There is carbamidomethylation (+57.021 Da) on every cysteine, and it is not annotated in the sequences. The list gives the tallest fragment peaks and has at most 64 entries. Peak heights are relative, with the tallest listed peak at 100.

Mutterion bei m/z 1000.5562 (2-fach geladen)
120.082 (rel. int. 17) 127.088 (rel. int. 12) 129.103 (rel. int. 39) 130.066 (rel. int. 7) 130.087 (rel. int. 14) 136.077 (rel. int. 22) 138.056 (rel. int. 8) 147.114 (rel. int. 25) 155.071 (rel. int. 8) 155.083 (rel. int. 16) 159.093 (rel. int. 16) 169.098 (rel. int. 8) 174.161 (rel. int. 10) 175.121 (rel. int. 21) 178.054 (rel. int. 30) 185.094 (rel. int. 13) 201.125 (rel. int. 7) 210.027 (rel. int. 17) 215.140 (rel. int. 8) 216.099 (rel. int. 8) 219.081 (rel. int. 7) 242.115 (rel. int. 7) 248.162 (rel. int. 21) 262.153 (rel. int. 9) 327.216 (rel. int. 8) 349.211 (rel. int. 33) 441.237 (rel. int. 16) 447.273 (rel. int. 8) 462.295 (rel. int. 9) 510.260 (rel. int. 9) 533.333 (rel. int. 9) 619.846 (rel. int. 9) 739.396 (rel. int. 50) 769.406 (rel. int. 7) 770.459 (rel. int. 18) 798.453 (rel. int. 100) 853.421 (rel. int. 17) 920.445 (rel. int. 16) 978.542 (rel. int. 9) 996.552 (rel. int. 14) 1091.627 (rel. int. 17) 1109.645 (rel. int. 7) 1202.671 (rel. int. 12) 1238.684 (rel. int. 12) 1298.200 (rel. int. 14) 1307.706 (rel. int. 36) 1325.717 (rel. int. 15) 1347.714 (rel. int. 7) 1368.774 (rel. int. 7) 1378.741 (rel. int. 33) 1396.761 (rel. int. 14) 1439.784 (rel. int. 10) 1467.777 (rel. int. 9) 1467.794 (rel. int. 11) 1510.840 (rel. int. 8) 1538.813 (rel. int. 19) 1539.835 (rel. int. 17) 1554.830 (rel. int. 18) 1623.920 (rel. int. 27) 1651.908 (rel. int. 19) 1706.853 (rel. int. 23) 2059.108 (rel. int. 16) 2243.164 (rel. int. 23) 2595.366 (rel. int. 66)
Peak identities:
y1-18 129.103
y1-17 130.087
y1 147.114
y2 248.162
b3 327.216
y3 349.211
internal PTLE 441.237
y4 462.295
y5 533.333
b12^2 619.846
a8 770.459
b8 798.453
b10-18 978.542
b10 996.552
b11-18 1091.627
b11 1109.645
y12 1202.671
b12 1238.684
b13-18 1307.706
b13 1325.717
b14-18 1378.741
b14 1396.761
b15 1467.777
a16 1510.840
b16 1538.813
a17 1623.920
b17 1651.908
ID: RGIPSTSVPTLESAAAITTK, probability 0.99
Intensity explained: 49%; Cleavages seen: 12 of 19; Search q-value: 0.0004; Taxon: Homo sapiens; Neutral mass: 1999.098 Da; Order taken from the database: R1-I3, P4-V8, P9-T10

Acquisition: organism=Homo sapiens. Proximity-labelling proteomics to find proteins interacting with the Kv1.3 potassium channel in Jurkat T cells. TurboID was fused to the N or C terminus of Kv1.3, or to a C-terminal fusion lacking the PDZ-binding motif, and stably expressed. Biotinylated proteins (streptavidin pull-down) and whole-cell proteomes were compared with untransduced control cells (n=3 per group). Sample details: strain: Jurkat clone E6-1; material: cells; medium: RPMI-1640 with 10% FBS. Digestion was done with trypsin. Data were collected on Q Exactive. Fragment peaks have been charge-reduced to 1+ wherever their charge could be determined.